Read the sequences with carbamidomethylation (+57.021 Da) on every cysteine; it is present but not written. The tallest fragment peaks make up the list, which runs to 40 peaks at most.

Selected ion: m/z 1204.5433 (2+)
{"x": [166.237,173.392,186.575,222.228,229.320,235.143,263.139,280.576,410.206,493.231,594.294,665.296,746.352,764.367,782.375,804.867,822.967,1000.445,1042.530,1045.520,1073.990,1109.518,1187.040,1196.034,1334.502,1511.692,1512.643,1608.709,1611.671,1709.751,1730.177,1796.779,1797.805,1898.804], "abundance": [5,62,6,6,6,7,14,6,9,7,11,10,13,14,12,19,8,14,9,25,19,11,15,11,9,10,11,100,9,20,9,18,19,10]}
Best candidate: VYFTTSTPGSEETCESDIEKK
Probability: 0.90
Mods: only the fixed ones
Calculated monoisotopic mass: 2407.0737 Da
Mass error: -0.7 ppm
Matched intensity: 44%
Bond coverage: 6 of 20
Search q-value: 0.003
Protein match: WD40-like Beta Propeller Repeat protein (FEAC_03170, A0A0D8FXK3)
Protein positions: 91-111
Taxon: Ferrimicrobium acidiphilum
Precursor neutral mass: 2407.072 Da
Residues whose order the peaks leave open: V1-Y2, P8-E12, T13-K21
Peak labels:
1109.518,y9+
1608.709,y14+
804.867,y14++
1709.751,y15+
1796.779,y16+
263.139,b2+
410.206,b3+
594.294,b5-H2O+
782.375,b7-H2O+
235.143,a2+
1196.034,p-NH3++

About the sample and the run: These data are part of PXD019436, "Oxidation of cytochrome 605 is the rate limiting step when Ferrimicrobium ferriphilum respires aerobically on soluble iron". Organism(s): Ferrimicrobium acidiphilum DSM 19497. Conditions of this sample: run type: fraction series; strain: DSM 19497; material: cells; fraction: basic reverse phase fraction 06. For digestion, trypsin was used. Instrument: Orbitrap Fusion; fragmentation: HCD.